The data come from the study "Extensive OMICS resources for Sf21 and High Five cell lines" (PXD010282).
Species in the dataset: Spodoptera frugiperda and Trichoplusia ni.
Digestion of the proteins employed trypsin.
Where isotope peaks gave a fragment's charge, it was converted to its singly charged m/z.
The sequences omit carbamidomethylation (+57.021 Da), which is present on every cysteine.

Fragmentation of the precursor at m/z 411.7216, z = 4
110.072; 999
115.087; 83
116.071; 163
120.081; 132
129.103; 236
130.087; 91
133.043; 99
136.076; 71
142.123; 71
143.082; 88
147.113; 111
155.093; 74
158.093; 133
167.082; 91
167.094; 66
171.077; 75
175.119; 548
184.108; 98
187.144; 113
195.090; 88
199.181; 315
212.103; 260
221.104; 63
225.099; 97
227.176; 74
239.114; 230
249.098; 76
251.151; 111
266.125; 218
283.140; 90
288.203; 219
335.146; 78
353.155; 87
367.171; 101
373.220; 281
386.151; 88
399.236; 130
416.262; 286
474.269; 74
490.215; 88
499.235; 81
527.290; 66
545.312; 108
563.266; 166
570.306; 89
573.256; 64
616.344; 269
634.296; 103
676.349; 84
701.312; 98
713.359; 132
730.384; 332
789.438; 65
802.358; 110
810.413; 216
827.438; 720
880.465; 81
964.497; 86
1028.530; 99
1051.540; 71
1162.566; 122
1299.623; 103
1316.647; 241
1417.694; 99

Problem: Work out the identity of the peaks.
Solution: 175.12: y1, 288.20: y2, 416.26: y3, 616.34: y5, 730.38: y6, 827.44: y7, 964.50: y8, 1316.65: y11, 1417.69: y12, 227.18: b2, 1028.53: b9, 158.09: y1-NH3, 399.24: y3-NH3, 527.29: y4-H2O, 713.36: y6-NH3, 810.41: y7-NH3, 1162.57: y10-NH3, 1299.62: y11-NH3, 199.18: a2, 184.11: int PN-CO, 212.10: int PN, 221.10: int TH-H2O, 225.10: int SH, 239.11: int TH, 266.13: int HQ, 283.14: int PNA, 335.15: int HQS-H2O, 353.16: int HQS, 367.17: int THQ, 490.22: int HQSH, 110.07: Imm-H

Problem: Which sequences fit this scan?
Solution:
1) LLTHQSHPNAEQLR, probability 99%